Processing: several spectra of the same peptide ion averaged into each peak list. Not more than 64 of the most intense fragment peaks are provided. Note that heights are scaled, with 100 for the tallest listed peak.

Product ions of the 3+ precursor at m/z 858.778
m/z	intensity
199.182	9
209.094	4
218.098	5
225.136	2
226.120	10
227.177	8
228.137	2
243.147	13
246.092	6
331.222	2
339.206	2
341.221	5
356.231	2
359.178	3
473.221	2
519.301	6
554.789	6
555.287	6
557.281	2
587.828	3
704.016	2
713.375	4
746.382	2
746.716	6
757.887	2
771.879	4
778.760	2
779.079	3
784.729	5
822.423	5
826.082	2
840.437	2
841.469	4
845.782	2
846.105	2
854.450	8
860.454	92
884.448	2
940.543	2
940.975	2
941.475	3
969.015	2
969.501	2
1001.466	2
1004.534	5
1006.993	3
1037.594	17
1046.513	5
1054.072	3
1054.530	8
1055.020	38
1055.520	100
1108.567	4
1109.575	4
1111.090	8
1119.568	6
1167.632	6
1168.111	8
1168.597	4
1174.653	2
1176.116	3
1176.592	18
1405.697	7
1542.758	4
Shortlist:
* NM[+15.9949]INVALNN[+0.9840]GTLQHPVKGVHTGSR	60%
* NM[+15.9949]IN[+0.9840]VALNNGTLQHPVKGVHTGSR	15%
* N[+0.9840]M[+15.9949]INVALNNGTLQHPVKGVHTGSR	10%
* NM[+15.9949]INVALN[+0.9840]NGTLQHPVKGVHTGSR	5%
Same sequence; the site is what is uncertain.
From protein: Small ribosomal subunit protein uS5 (rpsE, P0A7W1) | Position in protein: 70-93 | Taxon: Escherichia coli
Assigned peaks under the best match:
m/z 1037.594: y10
m/z 519.301: y10(2+)
m/z 713.375: y7
m/z 841.469: y8
m/z 587.828: y11(2+)
m/z 1174.653: y11
m/z 557.281: y5
m/z 1001.466: b9
m/z 940.543: y9

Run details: Sample: Escherichia coli. Fragmentation by HCD.